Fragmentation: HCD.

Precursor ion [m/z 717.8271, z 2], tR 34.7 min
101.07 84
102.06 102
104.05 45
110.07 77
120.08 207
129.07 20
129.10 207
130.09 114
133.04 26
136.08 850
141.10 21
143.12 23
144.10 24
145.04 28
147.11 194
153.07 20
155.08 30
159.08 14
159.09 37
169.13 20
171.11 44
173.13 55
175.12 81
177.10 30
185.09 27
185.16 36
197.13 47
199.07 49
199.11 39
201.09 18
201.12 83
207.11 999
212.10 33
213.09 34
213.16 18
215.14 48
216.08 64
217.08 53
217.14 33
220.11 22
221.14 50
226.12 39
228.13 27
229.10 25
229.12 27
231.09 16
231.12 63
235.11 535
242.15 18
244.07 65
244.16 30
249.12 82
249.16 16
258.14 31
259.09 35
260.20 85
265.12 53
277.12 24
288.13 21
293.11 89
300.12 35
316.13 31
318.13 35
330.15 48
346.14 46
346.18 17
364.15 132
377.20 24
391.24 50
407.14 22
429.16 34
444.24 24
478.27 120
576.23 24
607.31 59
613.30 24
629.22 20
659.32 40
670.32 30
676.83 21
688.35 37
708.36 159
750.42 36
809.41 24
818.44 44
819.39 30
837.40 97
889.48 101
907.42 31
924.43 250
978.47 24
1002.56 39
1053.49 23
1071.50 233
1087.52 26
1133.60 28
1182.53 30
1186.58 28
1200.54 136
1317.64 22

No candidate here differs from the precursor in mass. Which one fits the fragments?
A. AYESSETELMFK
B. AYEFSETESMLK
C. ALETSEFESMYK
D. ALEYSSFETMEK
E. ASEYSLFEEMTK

The answer is B.

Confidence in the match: secure, 99%
Assigned peaks: 102.06 (imm. E), 104.05 (imm. M), 120.08 (imm. F), 129.10 (y1-H2O), 130.09 (y1-NH3), 136.08 (imm. Y), 147.11 (y1), 199.07 (int. SE-H2O), 207.11 (a2), 217.08 (int. SE), 235.11 (b2), 249.12 (int. EF-CO), 260.20 (y2), 265.12 (int. YE-CO), 277.12 (int. EF), 293.11 (int. YE), 300.12 (int. SET-H2O), 318.13 (int. SET), 346.14 (b3-H2O), 364.15 (b3), 391.24 (y3), 478.27 (y4), 607.31 (y5), 708.36 (y6), 819.39 (y7-H2O), 837.40 (y7), 924.43 (y8), 1053.49 (y9-H2O), 1071.50 (y9), 1182.53 (y10-H2O), 1200.54 (y10)